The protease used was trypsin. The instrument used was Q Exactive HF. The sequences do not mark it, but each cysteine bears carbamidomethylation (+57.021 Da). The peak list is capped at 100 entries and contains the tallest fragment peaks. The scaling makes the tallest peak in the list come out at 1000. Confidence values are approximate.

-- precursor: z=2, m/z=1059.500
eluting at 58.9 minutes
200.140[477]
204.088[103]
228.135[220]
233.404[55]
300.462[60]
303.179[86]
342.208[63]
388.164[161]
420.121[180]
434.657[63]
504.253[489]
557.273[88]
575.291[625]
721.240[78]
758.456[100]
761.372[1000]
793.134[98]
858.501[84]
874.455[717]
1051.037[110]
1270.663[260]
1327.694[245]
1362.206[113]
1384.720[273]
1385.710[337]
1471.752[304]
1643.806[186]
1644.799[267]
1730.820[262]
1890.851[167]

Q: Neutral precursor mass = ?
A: In daltons, 2116.985, from (m/z − 1.00728) × 2.

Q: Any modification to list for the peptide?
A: No.

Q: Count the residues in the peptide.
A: Number of residues: 19.

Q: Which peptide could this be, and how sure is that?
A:
* NICSGDSGGPLWLWASNQR: almost certain

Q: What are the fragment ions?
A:
a2+: 200.14
b2+: 228.14
y2+: 303.18
b3+: 388.16
internal CSGD: 420.12
y4+: 504.25
y5-H2O+: 557.27
y5+: 575.29
y6+: 761.37
y7+: 874.46
y10+: 1270.66
y11+: 1327.69
y12+: 1384.72
y13+: 1471.75
y15+: 1643.81
y15+ 13C: 1644.80
y16+: 1730.82
y17+: 1890.85